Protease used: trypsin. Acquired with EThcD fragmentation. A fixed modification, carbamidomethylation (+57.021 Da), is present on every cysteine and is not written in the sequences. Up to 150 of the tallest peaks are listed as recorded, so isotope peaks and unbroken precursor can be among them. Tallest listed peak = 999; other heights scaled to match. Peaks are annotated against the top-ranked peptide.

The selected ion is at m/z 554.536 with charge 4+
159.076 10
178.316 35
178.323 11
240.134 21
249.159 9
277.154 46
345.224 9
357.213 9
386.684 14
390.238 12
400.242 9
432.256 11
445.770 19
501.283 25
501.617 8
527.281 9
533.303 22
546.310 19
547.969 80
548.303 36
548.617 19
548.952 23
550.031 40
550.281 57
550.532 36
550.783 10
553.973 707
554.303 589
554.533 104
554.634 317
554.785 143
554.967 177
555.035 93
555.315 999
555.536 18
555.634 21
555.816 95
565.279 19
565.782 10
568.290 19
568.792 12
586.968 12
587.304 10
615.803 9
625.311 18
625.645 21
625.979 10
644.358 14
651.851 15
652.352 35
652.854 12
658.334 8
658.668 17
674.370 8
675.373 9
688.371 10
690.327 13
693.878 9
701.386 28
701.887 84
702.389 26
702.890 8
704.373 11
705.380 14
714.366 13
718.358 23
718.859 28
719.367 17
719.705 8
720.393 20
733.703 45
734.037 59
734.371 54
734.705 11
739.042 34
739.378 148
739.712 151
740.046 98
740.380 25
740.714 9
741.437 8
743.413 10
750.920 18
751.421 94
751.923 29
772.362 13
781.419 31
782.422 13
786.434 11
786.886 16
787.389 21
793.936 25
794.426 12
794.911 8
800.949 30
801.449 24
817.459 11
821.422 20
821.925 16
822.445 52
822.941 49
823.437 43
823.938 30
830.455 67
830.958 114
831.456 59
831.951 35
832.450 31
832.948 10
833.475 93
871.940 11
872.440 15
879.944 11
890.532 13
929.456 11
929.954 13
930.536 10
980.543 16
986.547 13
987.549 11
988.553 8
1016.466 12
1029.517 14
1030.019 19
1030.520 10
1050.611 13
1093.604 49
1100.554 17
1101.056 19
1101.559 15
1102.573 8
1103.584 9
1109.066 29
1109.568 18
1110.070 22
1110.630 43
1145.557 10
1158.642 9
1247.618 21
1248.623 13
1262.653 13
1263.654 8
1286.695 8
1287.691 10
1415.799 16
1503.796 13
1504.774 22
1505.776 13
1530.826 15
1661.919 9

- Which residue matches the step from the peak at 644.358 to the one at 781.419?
  The step is 137.061; histidine (H) has residue mass 137.059 and matches it.

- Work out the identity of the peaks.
  y16++ at 879.944 | y16+++ at 586.968 | y17+++ +D at 625.311 | y18+++ +V at 658.334 | z13++ at 718.358 | z14++ +H at 786.886 | z16++ +AV at 871.940 | z17++ +D at 929.456 | c6 at 644.358 | c7 +H at 781.419 | c11 at 1145.557 | c14 +LVF at 1504.774 | c15++ +H at 821.422 | c19++ at 1029.517 | precursor-H2O++++ at 550.031 | precursor-NH3++++ at 550.281 | precursor++++ at 554.533 | precursor+++ at 739.042 | precursor-NH3++++ M+1 at 550.532 | precursor-NH3++++ M+2 at 550.783 | precursor++++ M+1 at 554.785 | precursor++++ M+2 at 555.035 | y16+++ M+1 at 587.304 | y17+++ M+1 at 625.645 | y17+++ M+2 at 625.979 | y18+++ M+1 at 658.668 | z13++ M+1 at 718.859 | z13++ M+2 at 719.367 | c7 M+1 at 782.422 | z14++ M+1 at 787.389 | c15++ M+1 at 821.925 | z16++ M+1 at 872.440 | z17++ M+1 at 929.954 | c19++ M+1 at 1030.019 | c19++ M+2 at 1030.520 | c14 M+1 at 1505.776

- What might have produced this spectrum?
  * ELVDAVHSYGGLVFHDVTTR	almost certain, 99%

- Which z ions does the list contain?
  z13, z14, z16 and z17.